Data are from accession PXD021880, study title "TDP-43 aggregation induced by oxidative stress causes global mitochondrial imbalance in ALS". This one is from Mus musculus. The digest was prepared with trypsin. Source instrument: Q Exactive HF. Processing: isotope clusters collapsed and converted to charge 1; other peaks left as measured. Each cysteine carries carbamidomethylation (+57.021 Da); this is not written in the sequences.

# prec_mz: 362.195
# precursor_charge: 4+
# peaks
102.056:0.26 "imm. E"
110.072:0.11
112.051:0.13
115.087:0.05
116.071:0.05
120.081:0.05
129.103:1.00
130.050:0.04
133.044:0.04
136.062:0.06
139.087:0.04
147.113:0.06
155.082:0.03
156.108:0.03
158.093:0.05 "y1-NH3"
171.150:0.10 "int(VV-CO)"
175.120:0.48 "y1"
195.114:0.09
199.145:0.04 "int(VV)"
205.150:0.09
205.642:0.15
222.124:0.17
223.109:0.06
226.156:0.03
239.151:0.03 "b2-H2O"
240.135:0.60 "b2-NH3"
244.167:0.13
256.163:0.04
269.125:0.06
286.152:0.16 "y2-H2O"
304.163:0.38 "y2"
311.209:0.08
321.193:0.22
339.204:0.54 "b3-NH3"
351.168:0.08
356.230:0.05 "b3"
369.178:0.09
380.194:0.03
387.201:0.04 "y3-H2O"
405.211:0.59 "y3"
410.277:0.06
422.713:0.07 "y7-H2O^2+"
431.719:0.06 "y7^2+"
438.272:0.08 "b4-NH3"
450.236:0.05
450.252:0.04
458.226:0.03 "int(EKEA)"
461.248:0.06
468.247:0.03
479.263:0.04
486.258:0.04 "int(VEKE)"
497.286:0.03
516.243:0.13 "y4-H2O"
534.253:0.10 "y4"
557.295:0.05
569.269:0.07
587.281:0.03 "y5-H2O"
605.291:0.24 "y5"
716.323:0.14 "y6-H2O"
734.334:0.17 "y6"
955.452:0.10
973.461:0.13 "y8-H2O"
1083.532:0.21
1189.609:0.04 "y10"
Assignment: QKVVEKEAETER
Match probability: 99%
Molecular formula: C60H104N18O23 | Theoretical neutral mass: 1444.7522 Da | Matched intensity: 55% | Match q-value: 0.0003 | Measured neutral mass: 1444.751 Da